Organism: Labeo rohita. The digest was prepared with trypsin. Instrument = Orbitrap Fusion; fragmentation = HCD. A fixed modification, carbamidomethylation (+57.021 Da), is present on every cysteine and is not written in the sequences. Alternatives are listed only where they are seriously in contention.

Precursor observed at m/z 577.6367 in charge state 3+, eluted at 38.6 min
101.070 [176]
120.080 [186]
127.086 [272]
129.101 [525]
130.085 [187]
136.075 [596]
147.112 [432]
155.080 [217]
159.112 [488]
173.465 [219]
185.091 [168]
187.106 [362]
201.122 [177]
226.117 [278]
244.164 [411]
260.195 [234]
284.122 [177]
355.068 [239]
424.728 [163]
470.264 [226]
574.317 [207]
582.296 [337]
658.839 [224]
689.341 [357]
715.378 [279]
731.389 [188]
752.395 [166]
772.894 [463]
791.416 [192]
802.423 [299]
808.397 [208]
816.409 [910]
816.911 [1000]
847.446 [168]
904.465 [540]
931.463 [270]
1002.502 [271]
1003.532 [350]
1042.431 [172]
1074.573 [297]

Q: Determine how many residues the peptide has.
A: The peptide is 16 residues long.

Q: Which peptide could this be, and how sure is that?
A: VSDLNQAVSKN[Deamidated]NEALK [90%]; else VSDLNQAVSKNN[Deamidated]EALK [5%]
Localization is not certain.

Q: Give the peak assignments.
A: 101.070 [immonium Q]; 129.101 [y1-18]; 130.085 [y1-17]; 147.112 [y1]; 159.112 [a2]; 187.106 [b2]; 260.195 [y2]; 284.122 [b3-18]; 574.317 [y5]; 658.839 [y12^2+]; 689.341 [y6]; 715.378 [y13^2+]; 772.894 [y14^2+]; 816.409 [y15^2+]; 816.911 [y15^2+ M+1]; 904.465 [y8]; 1003.532 [y9]; 1074.573 [y10]

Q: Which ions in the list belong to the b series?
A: b2.